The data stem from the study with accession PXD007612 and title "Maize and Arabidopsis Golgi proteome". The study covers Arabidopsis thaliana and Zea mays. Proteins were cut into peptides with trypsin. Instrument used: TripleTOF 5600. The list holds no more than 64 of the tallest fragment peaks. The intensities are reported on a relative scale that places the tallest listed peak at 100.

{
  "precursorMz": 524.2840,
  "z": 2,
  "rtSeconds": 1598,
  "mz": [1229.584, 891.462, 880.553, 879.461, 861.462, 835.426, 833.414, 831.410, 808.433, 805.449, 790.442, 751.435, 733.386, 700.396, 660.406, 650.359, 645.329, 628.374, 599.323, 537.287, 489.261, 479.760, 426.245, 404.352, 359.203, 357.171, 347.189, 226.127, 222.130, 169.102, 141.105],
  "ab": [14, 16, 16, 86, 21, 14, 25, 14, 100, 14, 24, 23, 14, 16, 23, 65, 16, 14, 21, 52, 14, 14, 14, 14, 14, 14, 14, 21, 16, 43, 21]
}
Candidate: APAGTLTFNR
Posterior probability: 99%
Elemental formula: C46H74N14O14
Error: +2.4 ppm
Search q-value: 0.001
Precursor neutral mass: 1046.553 Da
Interpreted peaks:
ion	m/z
y4	537.29
y5	650.36
y6	751.44
y7	808.43
y8	879.46
b2	169.10
y6-18	733.39
y7-18	790.44
y8-18	861.46
y9-18^2+	479.76
b3-18	222.13
a2	141.11